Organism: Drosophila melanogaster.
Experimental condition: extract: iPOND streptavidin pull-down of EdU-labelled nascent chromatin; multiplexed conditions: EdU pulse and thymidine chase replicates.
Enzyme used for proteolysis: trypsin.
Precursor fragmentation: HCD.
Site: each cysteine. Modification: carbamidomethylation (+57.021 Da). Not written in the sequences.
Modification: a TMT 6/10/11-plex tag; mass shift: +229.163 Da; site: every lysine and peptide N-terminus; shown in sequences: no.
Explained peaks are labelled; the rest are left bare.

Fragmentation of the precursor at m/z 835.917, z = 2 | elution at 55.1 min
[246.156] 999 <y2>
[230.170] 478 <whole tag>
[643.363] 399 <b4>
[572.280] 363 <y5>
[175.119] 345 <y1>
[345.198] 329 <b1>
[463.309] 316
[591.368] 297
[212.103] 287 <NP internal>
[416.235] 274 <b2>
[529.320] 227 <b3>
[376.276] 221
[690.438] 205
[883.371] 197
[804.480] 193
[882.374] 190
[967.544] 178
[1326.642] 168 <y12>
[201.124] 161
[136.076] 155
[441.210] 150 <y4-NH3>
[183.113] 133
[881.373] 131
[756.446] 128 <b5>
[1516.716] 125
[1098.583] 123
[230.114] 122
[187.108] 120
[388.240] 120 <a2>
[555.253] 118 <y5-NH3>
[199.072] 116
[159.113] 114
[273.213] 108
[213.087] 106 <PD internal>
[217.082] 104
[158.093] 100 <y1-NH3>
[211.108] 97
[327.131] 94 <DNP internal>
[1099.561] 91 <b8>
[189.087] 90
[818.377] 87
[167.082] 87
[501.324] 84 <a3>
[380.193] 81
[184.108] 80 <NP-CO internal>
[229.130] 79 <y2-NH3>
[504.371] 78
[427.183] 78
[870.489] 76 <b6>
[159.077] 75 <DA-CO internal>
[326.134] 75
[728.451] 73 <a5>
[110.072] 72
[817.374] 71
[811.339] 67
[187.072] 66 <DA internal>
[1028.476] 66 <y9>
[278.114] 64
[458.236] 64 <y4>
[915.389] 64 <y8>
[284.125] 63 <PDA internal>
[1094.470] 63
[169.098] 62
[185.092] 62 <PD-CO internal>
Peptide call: DALNINNDNPDAR
Confidence in the match: very high
Elemental formula: C65[13C]4H112N21[15N]O26
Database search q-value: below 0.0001
Protein match: Ctr9, isoform A (Ctr9, Q7K0X3)
Location: 556-568
Taxon: Drosophila melanogaster
Order not fixed by the main ion series: N7-D8, P10-D11